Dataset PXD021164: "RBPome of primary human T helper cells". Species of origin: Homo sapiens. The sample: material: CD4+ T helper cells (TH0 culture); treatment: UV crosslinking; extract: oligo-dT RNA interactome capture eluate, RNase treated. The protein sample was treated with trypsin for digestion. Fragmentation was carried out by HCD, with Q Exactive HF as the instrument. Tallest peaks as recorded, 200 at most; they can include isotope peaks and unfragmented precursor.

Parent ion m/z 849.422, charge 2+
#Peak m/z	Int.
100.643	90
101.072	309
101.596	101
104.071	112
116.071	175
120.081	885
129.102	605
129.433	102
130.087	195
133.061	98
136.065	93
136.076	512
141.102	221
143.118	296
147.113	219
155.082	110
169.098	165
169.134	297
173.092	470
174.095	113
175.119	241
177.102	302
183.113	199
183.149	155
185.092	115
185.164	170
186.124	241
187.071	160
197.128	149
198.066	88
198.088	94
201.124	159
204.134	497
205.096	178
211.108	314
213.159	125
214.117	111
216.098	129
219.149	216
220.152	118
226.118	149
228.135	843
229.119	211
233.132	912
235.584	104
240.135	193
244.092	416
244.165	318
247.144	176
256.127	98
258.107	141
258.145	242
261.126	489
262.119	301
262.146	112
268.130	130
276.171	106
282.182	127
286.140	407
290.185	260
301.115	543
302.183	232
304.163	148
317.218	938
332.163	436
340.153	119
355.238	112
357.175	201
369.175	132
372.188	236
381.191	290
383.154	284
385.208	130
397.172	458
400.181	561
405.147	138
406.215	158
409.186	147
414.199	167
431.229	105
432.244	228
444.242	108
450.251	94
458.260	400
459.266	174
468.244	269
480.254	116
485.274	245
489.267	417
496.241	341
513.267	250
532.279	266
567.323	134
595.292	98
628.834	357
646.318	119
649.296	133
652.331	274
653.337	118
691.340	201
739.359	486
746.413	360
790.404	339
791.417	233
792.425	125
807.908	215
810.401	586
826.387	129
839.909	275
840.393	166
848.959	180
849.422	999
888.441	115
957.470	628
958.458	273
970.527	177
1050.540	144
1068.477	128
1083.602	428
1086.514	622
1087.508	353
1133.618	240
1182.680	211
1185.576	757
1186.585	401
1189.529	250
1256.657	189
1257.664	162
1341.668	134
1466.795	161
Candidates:
1) LNEGVVEFASYGD(cam)LK | 0.25
2) LNEGVVEFASYGDLK(cam) | 0.10
3) none of these | 0.65
Precursor neutral mass: 1696.829 Da
Fragment ions under the best match: y1 at 147.113, y3 at 432.244, y4 at 489.267, y5 at 652.331, y6 at 739.359, y7 at 810.401, y8 at 957.470, y9 at 1086.514, y10 at 1185.576, y12 at 1341.668, b2 at 228.135, b3 at 357.175, b4 at 414.199, b5 at 513.267, b8 at 888.441, y1-H2O at 129.102, y1-NH3 at 130.087, b2-NH3 at 211.108, b3-NH3 at 340.153, b4-NH3 at 397.172, b5-NH3 at 496.241, a5 at 485.274, p 2+ at 849.422, internal EGV-H2O at 268.130, internal EGV at 286.140, internal NEG at 301.115, internal EGVV at 385.208, internal NEGV at 400.181, Imm-F at 120.081, Imm-Y at 136.076, y5 iso1 at 653.337, y10 iso1 at 1186.585